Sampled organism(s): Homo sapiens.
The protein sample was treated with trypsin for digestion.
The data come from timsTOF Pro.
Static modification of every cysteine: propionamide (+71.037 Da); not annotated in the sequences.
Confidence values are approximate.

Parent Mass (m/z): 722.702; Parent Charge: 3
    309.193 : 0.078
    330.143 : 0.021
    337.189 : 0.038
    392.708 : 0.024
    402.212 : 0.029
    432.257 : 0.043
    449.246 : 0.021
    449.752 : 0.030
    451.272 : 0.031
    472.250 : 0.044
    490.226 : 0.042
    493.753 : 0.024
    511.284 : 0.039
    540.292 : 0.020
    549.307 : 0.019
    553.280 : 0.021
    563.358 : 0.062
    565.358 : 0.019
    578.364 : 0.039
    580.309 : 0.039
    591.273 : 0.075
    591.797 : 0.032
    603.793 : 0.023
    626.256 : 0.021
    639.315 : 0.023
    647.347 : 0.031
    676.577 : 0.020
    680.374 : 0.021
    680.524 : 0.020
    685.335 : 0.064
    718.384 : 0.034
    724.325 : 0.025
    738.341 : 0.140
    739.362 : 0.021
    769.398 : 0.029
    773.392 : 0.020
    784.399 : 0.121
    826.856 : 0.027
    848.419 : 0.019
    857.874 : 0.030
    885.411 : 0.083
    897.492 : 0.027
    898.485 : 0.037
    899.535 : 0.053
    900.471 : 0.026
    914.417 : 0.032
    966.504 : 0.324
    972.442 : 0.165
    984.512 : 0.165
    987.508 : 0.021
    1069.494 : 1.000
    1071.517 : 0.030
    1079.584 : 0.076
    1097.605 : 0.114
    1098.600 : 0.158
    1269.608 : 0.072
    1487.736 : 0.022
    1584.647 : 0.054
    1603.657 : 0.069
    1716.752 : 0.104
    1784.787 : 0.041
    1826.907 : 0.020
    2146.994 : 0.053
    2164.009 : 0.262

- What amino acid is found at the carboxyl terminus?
  Arginine (R).

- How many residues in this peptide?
  It has 19 residues.

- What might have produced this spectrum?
  1) KPVADCVISIPSFFTDAER (prob. 99%)

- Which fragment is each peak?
  b7++: 392.708
b8++: 449.246
y4: 490.226
b5: 511.284
b10-H2O++: 540.292
b10++: 549.307
y5: 591.273
y10++: 591.797
b6: 685.335
y6: 738.341
b7: 784.399
y7: 885.411
b8: 897.492
b9-H2O: 966.504
y8: 972.442
b9: 984.512
y9: 1069.494
b10-H2O: 1079.584
b10: 1097.605
y11: 1269.608

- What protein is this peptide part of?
  Heat shock 70 kDa protein 4L (HSPA4L, O95757), residues 135 to 153.

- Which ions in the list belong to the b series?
  b5, b6, b7, b8, b9 and b10.

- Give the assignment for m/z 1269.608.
  It is y11 at m/z 1269.608: the last 11 residues (SIPSFFTDAER), charge 1+.